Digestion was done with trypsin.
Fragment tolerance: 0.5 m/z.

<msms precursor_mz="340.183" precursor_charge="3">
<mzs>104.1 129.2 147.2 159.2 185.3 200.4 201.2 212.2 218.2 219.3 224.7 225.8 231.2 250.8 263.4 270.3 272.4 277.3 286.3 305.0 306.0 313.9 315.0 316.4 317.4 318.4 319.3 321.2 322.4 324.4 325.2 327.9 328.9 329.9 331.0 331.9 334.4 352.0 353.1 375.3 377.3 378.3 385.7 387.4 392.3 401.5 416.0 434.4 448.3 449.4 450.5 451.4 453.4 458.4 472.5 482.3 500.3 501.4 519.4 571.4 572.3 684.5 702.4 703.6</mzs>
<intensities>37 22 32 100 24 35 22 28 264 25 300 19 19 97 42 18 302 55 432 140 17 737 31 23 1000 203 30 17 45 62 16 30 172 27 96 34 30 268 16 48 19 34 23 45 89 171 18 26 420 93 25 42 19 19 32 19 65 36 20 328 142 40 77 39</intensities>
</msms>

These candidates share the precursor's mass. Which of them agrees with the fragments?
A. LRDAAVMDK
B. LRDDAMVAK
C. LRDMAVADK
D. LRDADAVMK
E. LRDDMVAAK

(B)
Matched fragment ions of the b and y series: 7 for A, 18 for B, 6 for C, 12 for D and 12 for E.

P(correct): 0.99
Peak identities: immonium M (104.1); y1-H2O (129.2); y1 (147.2); y3^2 (159.2); y2 (218.2); y4^2 (224.7); b4^2 (250.8); b2 (270.3); b5^2 (286.3); y3 (317.4); b6^2 (352.0); y7^2 (375.3); b7-H2O^2 (392.3); b7^2 (401.5); y4 (448.3); y4 13C (449.4); b4 (500.3); y5 (519.4); b5 (571.4); b5 13C (572.3); b6 (702.4); b6 13C (703.6)